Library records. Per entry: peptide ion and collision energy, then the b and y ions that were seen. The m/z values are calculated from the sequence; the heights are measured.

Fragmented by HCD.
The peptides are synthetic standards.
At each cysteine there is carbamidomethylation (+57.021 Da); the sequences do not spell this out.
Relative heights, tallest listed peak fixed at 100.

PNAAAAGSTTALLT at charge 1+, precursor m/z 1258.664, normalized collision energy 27
<pre>
mz:212.103 int:5 b2
mz:283.140 int:14 b3
mz:354.177 int:20 b4
mz:425.214 int:32 b5
mz:496.251 int:40 b6
mz:553.273 int:19 b7
mz:640.305 int:23 b8
mz:741.353 int:18 b9
mz:763.420 int:6 y8
mz:834.457 int:10 y9
mz:842.400 int:22 b10
mz:905.494 int:5 y10
mz:913.437 int:55 b11
mz:1026.521 int:100 b12
mz:1047.568 int:2 y12
mz:1139.605 int:80 b13
</pre>

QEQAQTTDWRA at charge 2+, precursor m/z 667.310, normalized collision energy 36
<pre>
mz:246.156 int:8 y2
mz:258.108 int:15 b2
mz:386.167 int:6 b3
mz:432.235 int:100 y3
mz:457.204 int:3 b4
mz:547.262 int:9 y4
mz:622.786 int:2 b10^2
mz:648.310 int:15 y5
mz:749.358 int:36 y6
mz:877.416 int:29 y7
mz:948.453 int:33 y8
mz:1076.512 int:23 y9
mz:1205.555 int:3 y10
</pre>

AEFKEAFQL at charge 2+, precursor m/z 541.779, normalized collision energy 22
<pre>
mz:132.102 int:31 y1
mz:201.087 int:93 b2
mz:260.160 int:26 y2
mz:348.155 int:7 b3
mz:407.229 int:12 y3
mz:412.203 int:11 b7^2
mz:441.740 int:12 y7^2
mz:476.232 int:100 b8^2
mz:506.261 int:5 y8^2
mz:605.293 int:7 b5
mz:607.309 int:5 y5
mz:676.330 int:35 b6
mz:735.404 int:10 y6
mz:823.398 int:81 b7
mz:882.472 int:83 y7
mz:951.457 int:48 b8
</pre>

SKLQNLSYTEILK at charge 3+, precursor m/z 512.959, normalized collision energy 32
<pre>
mz:147.113 int:30 y1
mz:187.144 int:3 y3^2
mz:216.134 int:24 b2
mz:229.142 int:1 b4^2
mz:260.197 int:41 y2
mz:286.164 int:15 b5^2
mz:302.189 int:5 y5^2
mz:329.218 int:15 b3
mz:342.706 int:7 b6^2
mz:373.281 int:29 y3
mz:383.721 int:9 y6^2
mz:386.222 int:10 b7^2
mz:457.277 int:19 b4
mz:502.324 int:27 y4
mz:518.277 int:2 b9^2
mz:571.320 int:70 b5
mz:603.371 int:82 y5
mz:684.404 int:17 b6
mz:725.419 int:2 y12^2
mz:766.435 int:90 y6
mz:771.436 int:9 b7
mz:853.467 int:100 y7
mz:934.499 int:1 b8
mz:966.551 int:3 y8
mz:1080.594 int:2 y9
</pre>

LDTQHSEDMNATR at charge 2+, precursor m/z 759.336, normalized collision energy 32
<pre>
mz:175.119 int:14 y1
mz:229.118 int:17 b2
mz:276.167 int:8 y2
mz:330.166 int:8 b3
mz:347.204 int:8 y3
mz:458.225 int:4 b4
mz:461.247 int:5 y4
mz:530.727 int:57 y9^2
mz:586.238 int:21 b10^2
mz:592.287 int:32 y5
mz:594.757 int:3 y10^2
mz:595.283 int:17 b5
mz:645.281 int:37 y11^2
mz:682.315 int:7 b6
mz:702.794 int:15 y12^2
mz:707.314 int:16 y6
mz:836.357 int:26 y7
mz:923.389 int:100 y8
mz:926.385 int:10 b8
mz:1060.448 int:69 y9
mz:1171.468 int:8 b10
mz:1188.506 int:3 y10
</pre>

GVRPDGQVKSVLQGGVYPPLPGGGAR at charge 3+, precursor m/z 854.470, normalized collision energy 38
<pre>
mz:157.097 int:5 b2
mz:175.119 int:21 y1
mz:257.640 int:5 y6^2
mz:313.198 int:17 b3
mz:411.235 int:14 y9^2
mz:417.220 int:4 y5
mz:512.780 int:12 b10^2
mz:514.273 int:49 y6
mz:525.278 int:40 b5
mz:562.315 int:3 b11^2
mz:627.357 int:11 y7
mz:710.358 int:30 b7
mz:724.410 int:45 y8
mz:809.426 int:42 b8
mz:821.463 int:100 y9
mz:937.521 int:14 b9
mz:984.526 int:33 y10
mz:1024.553 int:6 b10
mz:1083.595 int:9 y11
mz:1140.616 int:12 y12
mz:1197.637 int:28 y13
mz:1325.696 int:9 y14
</pre>